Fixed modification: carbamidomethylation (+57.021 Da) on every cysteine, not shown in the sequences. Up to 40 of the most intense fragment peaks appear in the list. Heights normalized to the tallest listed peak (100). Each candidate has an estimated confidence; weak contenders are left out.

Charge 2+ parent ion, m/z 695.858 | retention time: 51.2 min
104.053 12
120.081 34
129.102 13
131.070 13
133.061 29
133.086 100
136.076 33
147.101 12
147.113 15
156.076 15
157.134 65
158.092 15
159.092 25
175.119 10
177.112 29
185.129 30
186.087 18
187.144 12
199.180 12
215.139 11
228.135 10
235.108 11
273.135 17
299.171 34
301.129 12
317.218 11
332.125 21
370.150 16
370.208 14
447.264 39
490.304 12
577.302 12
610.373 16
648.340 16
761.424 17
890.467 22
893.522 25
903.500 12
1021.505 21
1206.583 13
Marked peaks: 147.113 -> y1 +K, 317.218 -> y3 +GL, 577.302 -> y5 +ME, 648.340 -> y6 +A, 761.424 -> y7 +L, 890.467 -> y8 +E, 1021.505 -> y9 +M, 1206.583 -> y11 +NA, 185.129 -> b2 +AI, 299.171 -> b3 +N, 370.208 -> b4 +A, 129.102 -> y1-H2O, 157.134 -> a2, 104.053 -> Imm-M
Best hit: AINAMELAMEGLK
Match probability: 0.99
Modifications: none; Elemental formula: C59H103N15O19S2; Theoretical neutral mass: 1389.6996 Da; Explained intensity: 35%; Bond coverage: 9 of 12; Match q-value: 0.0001; Observed mass: 1389.701 Da

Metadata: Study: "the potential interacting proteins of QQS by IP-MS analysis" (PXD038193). The biological material was derived from Arabidopsis thaliana. Sample details: material: anthers; time: flower stage 12-15; genotype: QQS overexpression (35S:QQS-GFP); extract: anti-GFP immunoprecipitation. Proteolysis was carried out with trypsin. The instrument in this experiment was LTQ; ions were fragmented by HCD.